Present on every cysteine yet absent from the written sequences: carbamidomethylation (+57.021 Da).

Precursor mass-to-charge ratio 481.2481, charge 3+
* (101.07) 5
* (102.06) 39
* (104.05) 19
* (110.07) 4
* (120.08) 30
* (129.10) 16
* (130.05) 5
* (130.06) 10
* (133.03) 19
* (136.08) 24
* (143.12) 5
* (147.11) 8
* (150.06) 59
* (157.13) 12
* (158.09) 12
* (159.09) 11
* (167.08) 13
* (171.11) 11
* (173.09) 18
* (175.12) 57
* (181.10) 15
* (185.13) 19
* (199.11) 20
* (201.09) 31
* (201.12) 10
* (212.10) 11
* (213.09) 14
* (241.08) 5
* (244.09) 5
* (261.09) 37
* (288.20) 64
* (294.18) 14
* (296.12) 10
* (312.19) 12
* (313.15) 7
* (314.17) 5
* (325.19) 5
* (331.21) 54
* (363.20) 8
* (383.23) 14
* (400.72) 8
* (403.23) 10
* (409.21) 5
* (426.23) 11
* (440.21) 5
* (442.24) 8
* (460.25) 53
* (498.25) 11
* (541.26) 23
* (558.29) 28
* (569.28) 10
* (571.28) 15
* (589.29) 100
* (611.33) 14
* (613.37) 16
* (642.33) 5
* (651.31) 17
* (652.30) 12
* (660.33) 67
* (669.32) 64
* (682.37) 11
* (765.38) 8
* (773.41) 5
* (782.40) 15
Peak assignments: {"y1": 175.12, "y3": 331.21, "y4": 460.25, "y5": 589.29, "y6": 660.33, "y7": 773.41, "b2": 199.11, "b3": 313.15, "b4": 426.23, "b5": 541.26, "b6": 669.32, "b7": 782.40, "y1-NH3": 158.09, "y4-H2O": 442.24, "y5-H2O": 571.28, "b2-H2O": 181.10, "b3-NH3": 296.12, "b4-NH3": 409.21, "b6-H2O": 651.31, "b6-NH3": 652.30, "b7-NH3": 765.38, "a2": 171.11, "internal LA-CO": 157.13, "internal AE-CO": 173.09, "internal LA": 185.13, "internal AE": 201.09, "internal PN": 212.10, "internal DQ": 244.09, "internal PNI": 325.19, "internal PNID": 440.21, "imm Q": 101.07, "imm E": 102.06}
Peptide: TPNIDQLAEEGVR
Certainty: 99%
Other contenders: none
Chemical formula: C60H100N18O23
Mass error: +1.1 ppm
Share of listed intensity explained: 59%
Protein match: Arylsulfatase D (ARSD, P51689)
Location: 66-78
Observed mass: 1440.722 Da
Order not fixed by the main ion series: T1-P2, G11-V12

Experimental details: Sampled organism(s): Homo sapiens. Experimental condition: material: colorectal tissue, microdissected cells (FFPE); clinical group: normal mucosa. Protease used: trypsin. Fragmentation was done with HCD.